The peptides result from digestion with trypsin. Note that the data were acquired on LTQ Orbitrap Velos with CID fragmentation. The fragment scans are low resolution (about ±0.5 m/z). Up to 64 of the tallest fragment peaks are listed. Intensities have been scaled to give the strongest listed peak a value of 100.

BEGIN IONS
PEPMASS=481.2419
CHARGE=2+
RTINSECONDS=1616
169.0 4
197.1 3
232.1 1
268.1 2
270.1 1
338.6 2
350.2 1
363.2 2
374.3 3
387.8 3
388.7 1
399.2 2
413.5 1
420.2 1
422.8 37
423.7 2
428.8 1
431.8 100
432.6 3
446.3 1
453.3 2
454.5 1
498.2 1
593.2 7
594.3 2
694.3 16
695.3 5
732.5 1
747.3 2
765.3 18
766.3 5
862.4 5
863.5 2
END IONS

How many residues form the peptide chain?
Its length is 9 residues.

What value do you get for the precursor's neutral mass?
The neutral mass is 960.469 Da, from (m/z − 1.00728) × 2.

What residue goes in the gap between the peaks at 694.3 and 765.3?
The difference is 71.0, which corresponds to alanine (A), residue mass 71.0.

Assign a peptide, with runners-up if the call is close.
{"VPATETMGR": 0.99}

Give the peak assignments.
mz,ion
169.0,a2
197.1,b2
232.1,y2
338.6,y6-H2O++
363.2,y3
374.3,y7-H2O++
422.8,y8-H2O++
431.8,y8++
498.2,b5
593.2,y5
594.3,y5 iso1
694.3,y6
695.3,y6 iso1
747.3,y7-H2O
765.3,y7
766.3,y7 iso1
862.4,y8
863.5,y8 iso1

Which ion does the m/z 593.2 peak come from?
mz=593.2; ion=y5; description=the last 5 residues (ETMGR), charge 1+

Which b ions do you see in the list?
b2 and b5.